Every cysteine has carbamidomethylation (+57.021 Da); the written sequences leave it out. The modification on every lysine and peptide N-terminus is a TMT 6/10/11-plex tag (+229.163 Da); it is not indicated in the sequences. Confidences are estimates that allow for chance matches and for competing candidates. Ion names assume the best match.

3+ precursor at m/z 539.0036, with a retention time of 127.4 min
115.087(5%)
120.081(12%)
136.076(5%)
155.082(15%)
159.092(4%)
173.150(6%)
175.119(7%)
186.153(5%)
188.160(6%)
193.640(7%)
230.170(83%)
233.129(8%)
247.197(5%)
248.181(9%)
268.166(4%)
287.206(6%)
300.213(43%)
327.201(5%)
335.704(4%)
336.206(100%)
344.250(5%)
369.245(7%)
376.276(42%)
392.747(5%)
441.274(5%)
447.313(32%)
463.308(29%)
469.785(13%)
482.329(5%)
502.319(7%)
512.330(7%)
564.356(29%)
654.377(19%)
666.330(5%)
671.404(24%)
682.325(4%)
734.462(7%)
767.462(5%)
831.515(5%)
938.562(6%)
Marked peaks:
- 376.276: y1 +K
- 463.308: y2 +S
- 564.356: y3 +T
- 734.462: y5 +GL
- 831.515: y6 +P
- 193.640: b1++ +R
- 671.404: b4 +LGD
- 336.206: b4++
- 392.747: b5++ +L
- 441.274: b6++ +P
- 938.562: b7 +G
- 469.785: b7++
- 482.329: b2-NH3
- 654.377: b4-NH3
- 327.201: b4-H2O++
- 767.462: b5-NH3
- 155.082: int(PG)
- 268.166: int(LPG)
- 230.170: cleaved tag
Proposed sequence: RLGDLPGLTSK
Match confidence: firm
Elemental formula: C66[13C]8H129N17[15N]2O20
Calculated mass: 1613.9870 Da
Precursor error: +1.2 ppm
Backbone bonds with an ion: 8 of 10
Protein's organism: Emiliania huxleyi
Stretches of unproven order: L2-D4

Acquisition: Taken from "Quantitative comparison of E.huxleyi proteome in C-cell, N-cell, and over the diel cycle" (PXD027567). The analysed material came from Emiliania huxleyi. The protease used was trypsin. The spectra come from Q Exactive HF, and fragmentation was by HCD.